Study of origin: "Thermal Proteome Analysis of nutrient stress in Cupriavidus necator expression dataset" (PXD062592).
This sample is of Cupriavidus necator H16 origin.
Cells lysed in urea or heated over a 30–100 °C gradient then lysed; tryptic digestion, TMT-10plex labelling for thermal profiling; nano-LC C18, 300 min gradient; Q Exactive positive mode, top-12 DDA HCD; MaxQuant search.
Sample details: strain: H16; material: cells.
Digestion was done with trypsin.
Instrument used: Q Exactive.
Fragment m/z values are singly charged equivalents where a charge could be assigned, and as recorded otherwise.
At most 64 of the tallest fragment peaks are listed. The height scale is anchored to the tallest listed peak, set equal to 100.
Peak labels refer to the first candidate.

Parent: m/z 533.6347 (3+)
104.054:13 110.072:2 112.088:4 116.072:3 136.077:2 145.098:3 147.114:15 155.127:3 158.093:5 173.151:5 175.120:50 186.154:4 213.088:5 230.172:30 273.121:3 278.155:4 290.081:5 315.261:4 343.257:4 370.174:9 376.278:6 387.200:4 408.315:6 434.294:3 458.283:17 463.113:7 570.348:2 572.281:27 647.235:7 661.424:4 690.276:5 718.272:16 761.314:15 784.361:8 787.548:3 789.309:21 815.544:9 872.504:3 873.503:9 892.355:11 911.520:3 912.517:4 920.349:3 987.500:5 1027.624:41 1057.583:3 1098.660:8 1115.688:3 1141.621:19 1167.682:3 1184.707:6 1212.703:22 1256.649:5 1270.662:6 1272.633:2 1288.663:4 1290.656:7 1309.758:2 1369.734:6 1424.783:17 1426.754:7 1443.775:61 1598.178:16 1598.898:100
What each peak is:
  175.120 y1 +R
  387.200 y3 +PD
  572.281 y5 +AN
  784.361 y7 +PD
  1141.621 y8 +K(tmt)
  1256.649 y9 +D
  343.257 b1 +(tmt)-I
  458.283 b2 +D
  815.544 b3 +K(tmt)
  1027.624 b5 +PD
  1098.660 b6 +A
  1212.703 b7 +N
  1309.758 b8 +P
  1424.783 b9 +D
  158.093 y1-NH3
  273.121 y2-NH3
  370.174 y3-NH3
  315.261 a1
  787.548 a3
  1184.707 a7
  1598.898 precursor
  570.348 internal DK(tmt)P
  112.088 imm(R-NH3)
  230.172 cleaved tag
Candidates:
* (tmt)-IDK(tmt)PDANPDR	0.99
Modified residues: a TMT 6/10/11-plex tag on the N-terminus and a TMT 6/10/11-plex tag on K3
Molecular formula: C63[13C]8H117N17[15N]2O22
Mass error: -0.4 ppm
Bond coverage: 8 of 9
Protein: Translation initiation factor IF-2 (infB, Q0K9B9)
Taxon: Cupriavidus necator
Neutral mass: 1597.882 Da
Order taken from the database: P4-D5